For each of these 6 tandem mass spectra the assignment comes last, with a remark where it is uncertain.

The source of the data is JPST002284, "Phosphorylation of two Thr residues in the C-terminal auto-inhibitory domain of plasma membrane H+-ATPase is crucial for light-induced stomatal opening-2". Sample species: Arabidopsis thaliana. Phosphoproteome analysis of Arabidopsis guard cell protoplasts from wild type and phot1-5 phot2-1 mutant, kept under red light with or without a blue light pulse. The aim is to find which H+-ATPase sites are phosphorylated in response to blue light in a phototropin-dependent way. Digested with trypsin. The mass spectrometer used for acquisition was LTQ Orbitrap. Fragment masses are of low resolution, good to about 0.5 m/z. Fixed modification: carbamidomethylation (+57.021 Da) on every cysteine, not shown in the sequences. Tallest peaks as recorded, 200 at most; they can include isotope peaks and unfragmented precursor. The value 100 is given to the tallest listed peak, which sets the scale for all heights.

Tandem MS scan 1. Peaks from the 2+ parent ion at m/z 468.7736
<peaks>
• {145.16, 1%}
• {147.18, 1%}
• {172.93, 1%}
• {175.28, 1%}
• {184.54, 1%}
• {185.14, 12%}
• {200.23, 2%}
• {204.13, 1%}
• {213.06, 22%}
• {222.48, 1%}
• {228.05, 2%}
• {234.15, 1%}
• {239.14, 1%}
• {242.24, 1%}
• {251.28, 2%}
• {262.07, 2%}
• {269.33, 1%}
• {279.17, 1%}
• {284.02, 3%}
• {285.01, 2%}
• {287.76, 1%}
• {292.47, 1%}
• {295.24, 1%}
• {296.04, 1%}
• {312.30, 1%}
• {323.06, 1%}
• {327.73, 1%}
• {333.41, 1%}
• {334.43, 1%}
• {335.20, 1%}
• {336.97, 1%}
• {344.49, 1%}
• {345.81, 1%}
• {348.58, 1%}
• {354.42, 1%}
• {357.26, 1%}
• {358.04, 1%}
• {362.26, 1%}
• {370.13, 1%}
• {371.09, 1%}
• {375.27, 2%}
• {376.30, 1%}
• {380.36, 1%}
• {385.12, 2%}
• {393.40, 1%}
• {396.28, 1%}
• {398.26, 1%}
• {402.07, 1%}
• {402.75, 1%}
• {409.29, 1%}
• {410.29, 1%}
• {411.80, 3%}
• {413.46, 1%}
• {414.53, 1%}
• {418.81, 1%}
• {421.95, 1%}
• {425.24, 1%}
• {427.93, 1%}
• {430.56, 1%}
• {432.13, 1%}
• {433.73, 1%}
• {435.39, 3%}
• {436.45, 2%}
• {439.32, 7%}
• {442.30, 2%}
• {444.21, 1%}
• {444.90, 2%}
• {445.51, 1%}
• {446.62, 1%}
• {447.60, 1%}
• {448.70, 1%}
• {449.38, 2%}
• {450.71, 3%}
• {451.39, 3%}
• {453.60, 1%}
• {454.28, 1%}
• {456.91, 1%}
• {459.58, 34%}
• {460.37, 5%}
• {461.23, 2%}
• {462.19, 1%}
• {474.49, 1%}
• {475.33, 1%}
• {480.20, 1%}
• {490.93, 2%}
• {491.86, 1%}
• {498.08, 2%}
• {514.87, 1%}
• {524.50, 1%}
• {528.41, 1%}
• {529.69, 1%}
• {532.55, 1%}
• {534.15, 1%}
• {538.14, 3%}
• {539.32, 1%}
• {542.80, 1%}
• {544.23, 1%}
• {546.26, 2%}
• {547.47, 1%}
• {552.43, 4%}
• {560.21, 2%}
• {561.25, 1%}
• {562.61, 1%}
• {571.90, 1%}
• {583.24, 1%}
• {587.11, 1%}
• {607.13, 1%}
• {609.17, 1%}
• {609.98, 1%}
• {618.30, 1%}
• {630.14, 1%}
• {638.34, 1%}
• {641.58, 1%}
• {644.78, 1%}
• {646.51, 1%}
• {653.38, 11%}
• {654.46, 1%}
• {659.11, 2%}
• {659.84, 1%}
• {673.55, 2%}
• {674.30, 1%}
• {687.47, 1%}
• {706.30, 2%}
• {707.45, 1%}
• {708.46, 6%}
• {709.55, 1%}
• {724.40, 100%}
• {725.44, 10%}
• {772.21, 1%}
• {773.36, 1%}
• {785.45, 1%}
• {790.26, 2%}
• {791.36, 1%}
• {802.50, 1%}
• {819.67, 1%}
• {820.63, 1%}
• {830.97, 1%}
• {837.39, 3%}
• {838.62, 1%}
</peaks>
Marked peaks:
| m/z | ion |
|---|---|
| 185.14 | a2 |
| 213.06 | b2 |
| 284.02 | b3 |
| 439.32 | y3 |
| 459.58 | p-H2O++ |
| 552.43 | y4 |
| 653.38 | y5 |
| 654.46 | y5 iso1 |
| 706.30 | y6-H2O |
| 707.45 | y6-H2O iso1 |
| 724.40 | y6 |
| 725.44 | y6 iso1 |
| 837.39 | y7 |
Peptide: VLATLYEK (0.90)
Calculated mass: 935.5328 Da; Precursor error: -0.1 ppm; Intensity explained: 62%; Cleavages seen: 5 of 7; Neutral mass: 935.533 Da; Residues the ladder does not order: Y6-K8

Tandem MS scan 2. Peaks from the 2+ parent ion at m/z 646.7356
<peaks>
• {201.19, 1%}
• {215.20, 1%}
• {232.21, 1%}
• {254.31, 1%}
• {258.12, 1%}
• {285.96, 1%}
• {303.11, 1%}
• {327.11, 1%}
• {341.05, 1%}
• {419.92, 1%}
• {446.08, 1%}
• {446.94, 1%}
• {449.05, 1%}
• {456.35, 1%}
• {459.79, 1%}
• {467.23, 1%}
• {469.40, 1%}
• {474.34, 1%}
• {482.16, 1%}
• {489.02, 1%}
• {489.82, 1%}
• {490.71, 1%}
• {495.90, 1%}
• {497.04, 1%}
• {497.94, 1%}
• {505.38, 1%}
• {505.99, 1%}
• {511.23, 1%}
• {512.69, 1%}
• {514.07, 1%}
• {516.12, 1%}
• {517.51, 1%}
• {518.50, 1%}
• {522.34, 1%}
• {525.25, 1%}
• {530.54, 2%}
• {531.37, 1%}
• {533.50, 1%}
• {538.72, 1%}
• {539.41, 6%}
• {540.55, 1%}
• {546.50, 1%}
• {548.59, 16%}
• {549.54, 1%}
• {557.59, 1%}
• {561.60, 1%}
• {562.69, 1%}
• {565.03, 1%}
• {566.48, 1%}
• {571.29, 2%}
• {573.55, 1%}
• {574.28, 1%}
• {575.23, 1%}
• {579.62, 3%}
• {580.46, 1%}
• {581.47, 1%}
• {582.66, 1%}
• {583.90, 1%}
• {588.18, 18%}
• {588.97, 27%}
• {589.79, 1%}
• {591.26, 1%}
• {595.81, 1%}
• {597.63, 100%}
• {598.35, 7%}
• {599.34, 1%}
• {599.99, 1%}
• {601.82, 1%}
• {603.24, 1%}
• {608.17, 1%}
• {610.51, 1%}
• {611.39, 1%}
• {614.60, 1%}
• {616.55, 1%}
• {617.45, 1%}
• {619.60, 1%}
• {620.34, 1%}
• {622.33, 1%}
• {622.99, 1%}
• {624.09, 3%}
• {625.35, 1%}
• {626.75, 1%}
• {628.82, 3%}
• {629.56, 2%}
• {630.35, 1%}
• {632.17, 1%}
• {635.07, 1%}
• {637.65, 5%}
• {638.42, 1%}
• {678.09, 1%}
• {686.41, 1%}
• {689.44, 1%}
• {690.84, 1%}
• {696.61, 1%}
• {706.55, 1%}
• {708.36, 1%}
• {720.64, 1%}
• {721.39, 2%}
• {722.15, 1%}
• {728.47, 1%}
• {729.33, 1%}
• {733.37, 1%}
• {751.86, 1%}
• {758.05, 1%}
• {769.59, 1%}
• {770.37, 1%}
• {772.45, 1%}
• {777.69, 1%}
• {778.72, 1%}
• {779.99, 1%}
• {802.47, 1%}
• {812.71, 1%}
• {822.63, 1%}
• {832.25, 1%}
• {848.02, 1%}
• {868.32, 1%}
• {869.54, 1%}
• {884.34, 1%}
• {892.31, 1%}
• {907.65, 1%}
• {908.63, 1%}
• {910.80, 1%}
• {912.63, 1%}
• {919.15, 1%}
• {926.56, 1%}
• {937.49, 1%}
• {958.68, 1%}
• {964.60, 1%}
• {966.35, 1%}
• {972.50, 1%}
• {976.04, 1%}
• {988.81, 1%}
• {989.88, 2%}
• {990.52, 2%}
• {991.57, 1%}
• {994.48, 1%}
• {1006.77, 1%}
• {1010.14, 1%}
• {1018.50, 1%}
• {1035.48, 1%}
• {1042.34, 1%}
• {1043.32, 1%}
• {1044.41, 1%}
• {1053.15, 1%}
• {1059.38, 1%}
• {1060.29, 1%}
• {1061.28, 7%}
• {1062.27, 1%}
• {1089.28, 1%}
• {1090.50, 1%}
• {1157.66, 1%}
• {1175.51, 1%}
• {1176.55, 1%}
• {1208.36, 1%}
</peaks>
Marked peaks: no assignments
Peptide: not identified
Neutral mass: 1291.457 Da

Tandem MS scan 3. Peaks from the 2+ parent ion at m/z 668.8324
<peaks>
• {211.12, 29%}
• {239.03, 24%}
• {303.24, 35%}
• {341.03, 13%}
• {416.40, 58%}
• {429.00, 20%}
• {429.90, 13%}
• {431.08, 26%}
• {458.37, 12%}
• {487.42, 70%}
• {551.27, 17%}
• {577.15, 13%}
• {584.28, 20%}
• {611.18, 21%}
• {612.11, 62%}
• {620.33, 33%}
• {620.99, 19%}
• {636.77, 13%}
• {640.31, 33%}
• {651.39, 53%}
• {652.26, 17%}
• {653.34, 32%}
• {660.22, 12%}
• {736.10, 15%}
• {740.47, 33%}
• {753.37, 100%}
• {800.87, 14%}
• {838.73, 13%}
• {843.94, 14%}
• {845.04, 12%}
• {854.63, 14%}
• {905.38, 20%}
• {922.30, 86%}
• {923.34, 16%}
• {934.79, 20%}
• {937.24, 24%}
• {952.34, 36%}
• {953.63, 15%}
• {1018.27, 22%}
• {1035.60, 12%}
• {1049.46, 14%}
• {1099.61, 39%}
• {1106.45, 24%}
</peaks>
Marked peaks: no assignments
Peptide: unidentified
Neutral mass: 1335.650 Da

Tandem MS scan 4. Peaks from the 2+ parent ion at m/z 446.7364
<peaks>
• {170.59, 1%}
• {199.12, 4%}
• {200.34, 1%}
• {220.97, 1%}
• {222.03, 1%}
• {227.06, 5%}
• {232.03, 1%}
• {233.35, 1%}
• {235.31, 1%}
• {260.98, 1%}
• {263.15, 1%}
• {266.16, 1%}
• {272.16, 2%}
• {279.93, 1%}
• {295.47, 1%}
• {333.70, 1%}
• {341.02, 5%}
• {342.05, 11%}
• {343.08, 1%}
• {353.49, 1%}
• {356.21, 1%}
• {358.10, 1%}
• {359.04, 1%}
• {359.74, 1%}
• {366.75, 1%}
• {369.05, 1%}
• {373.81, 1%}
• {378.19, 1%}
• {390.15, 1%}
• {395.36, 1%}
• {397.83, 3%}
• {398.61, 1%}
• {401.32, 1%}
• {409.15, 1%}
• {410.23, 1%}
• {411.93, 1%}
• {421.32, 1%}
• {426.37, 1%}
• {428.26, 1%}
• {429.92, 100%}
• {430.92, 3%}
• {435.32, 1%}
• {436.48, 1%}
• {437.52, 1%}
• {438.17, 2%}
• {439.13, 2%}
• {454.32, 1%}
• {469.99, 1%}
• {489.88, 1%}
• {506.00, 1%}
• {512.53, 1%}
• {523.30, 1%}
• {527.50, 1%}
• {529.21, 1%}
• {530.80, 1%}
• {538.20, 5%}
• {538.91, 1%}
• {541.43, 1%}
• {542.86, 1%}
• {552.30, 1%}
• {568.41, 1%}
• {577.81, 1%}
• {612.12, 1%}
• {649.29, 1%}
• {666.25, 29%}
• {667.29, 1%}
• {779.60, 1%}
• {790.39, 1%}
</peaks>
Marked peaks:
| m/z | ion |
|---|---|
| 199.12 | a2 |
| 227.06 | b2 |
| 272.16 | y2 |
| 666.25 | y5 |
| 667.29 | y5 iso1 |
Peptide: LINLS(ph)PR (0.80); or LLNIS(ph)PR (0.05)
Neutral mass: 891.458 Da

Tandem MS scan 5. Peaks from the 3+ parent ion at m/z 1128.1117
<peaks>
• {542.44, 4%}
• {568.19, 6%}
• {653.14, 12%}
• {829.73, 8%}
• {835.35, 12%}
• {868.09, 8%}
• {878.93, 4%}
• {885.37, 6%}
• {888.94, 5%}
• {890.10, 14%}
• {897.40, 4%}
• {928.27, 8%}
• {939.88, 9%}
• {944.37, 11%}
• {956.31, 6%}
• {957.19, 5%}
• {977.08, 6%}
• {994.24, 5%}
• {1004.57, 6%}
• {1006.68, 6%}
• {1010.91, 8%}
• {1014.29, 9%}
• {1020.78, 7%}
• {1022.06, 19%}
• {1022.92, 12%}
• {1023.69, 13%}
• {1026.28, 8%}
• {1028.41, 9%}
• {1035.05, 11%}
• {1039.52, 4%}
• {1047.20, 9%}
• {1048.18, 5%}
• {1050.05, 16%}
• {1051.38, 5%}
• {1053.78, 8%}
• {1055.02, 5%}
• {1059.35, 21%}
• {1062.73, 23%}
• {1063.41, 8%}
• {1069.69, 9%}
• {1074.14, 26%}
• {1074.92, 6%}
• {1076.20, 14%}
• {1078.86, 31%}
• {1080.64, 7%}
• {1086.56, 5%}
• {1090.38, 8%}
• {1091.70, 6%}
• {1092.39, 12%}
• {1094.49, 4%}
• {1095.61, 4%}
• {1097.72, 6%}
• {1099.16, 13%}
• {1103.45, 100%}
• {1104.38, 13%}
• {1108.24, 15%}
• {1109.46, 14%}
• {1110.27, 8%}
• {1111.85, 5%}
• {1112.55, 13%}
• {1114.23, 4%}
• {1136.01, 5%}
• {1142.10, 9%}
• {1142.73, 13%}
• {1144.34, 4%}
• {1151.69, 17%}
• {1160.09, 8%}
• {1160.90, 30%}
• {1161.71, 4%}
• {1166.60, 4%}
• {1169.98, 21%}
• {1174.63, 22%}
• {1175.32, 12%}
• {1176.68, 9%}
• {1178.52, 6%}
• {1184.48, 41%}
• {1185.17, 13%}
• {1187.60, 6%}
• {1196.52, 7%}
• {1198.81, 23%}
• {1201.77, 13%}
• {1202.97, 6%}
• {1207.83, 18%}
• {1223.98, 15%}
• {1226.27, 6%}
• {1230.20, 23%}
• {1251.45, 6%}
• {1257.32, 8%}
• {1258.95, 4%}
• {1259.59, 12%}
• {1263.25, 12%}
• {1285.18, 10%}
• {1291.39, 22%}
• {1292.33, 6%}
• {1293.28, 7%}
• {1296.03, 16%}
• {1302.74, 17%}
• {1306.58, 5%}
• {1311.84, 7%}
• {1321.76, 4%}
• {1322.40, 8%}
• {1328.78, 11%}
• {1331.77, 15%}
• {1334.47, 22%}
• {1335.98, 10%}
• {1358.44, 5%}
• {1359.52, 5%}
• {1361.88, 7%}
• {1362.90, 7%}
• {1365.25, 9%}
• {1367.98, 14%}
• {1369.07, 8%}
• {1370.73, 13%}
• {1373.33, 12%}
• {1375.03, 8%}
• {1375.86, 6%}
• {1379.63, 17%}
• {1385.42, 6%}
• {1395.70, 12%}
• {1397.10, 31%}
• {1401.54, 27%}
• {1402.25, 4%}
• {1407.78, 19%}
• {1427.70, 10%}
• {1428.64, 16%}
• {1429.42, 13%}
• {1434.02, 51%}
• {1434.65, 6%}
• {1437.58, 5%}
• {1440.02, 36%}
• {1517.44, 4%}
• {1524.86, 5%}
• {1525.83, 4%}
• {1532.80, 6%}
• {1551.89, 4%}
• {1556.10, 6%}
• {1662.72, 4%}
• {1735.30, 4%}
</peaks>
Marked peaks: no assignments
Peptide: none found
Neutral mass: 3381.313 Da

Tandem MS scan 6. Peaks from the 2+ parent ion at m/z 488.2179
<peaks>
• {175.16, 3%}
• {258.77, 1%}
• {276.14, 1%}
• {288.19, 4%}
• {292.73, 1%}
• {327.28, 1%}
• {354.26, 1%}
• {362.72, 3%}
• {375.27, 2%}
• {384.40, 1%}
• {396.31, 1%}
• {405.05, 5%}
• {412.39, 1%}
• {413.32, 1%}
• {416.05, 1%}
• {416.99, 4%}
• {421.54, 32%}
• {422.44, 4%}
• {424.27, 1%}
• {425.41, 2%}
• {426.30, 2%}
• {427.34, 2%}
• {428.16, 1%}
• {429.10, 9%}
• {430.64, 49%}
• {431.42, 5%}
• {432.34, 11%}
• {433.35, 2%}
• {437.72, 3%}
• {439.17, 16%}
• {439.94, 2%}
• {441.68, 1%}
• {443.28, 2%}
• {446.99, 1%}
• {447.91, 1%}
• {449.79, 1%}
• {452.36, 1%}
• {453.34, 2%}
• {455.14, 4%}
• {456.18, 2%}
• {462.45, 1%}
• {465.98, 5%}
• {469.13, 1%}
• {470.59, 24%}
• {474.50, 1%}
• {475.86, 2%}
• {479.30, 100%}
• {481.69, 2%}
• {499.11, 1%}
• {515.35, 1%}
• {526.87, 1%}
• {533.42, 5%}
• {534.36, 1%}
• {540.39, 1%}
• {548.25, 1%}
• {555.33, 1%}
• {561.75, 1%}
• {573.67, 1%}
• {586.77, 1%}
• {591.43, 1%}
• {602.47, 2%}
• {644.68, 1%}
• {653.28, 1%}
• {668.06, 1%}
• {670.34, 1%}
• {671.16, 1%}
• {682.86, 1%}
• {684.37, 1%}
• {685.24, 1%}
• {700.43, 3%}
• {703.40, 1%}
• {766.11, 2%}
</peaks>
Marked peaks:
| m/z | ion |
|---|---|
| 175.16 | y1 |
| 288.19 | y2 |
| 432.34 | y4 |
| 433.35 | y4 iso1 |
| 439.17 | p-H3PO4++ |
| 443.28 | b3 |
| 479.30 | p-H2O++ |
| 533.42 | y5 |
| 534.36 | y5 iso1 |
| 700.43 | y6 |
Peptide: QFS(ph)TGSIR (0.45); or QFS(ph)TGSLR (0.45)
Neutral mass: 974.421 Da